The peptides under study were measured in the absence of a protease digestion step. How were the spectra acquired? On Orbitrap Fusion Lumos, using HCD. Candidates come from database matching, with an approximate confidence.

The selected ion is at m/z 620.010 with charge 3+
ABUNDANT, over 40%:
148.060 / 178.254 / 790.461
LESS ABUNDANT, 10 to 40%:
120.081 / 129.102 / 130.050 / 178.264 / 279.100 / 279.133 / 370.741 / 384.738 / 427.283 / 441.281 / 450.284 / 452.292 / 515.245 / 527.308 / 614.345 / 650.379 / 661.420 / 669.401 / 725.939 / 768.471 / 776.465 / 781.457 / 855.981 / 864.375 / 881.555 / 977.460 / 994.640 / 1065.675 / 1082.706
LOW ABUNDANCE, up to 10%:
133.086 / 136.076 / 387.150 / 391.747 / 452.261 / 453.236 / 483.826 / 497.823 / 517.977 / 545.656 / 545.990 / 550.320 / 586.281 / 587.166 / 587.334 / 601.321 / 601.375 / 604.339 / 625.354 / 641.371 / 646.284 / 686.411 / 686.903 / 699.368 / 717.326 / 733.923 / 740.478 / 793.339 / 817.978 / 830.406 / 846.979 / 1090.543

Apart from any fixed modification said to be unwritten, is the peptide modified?
Yep: acetylation on the N-terminus.

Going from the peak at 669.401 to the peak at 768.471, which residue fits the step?
That is a gap of 99.070, so it matches valine (V) (residue mass 99.068).

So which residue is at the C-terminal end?
Glutamate, i.e. E.

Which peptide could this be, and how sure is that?
[+42.0106]-ASKRALVILAKGAEEME, 0.99

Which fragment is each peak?
ion	m/z
y(1)	148.060
y(2)	279.100
y(7)	793.339
y(8)	864.375
y(9)	977.460
y(10)	1090.543
b(6)	669.401
b(7)	768.471
b(7) 2+	384.738
b(8)	881.555
b(8) 2+	441.281
b(9)	994.640
b(9) 2+	497.823
b(10)	1065.675
b(13) 2+	661.420
b(14) 2+	725.939
b(15) 2+	790.461
b(16) 2+	855.981
y(1)-H2O	130.050
b(15)-H2O 2+	781.457
b(16)-H2O 2+	846.979
a(7)	740.478
int. GAEE	387.150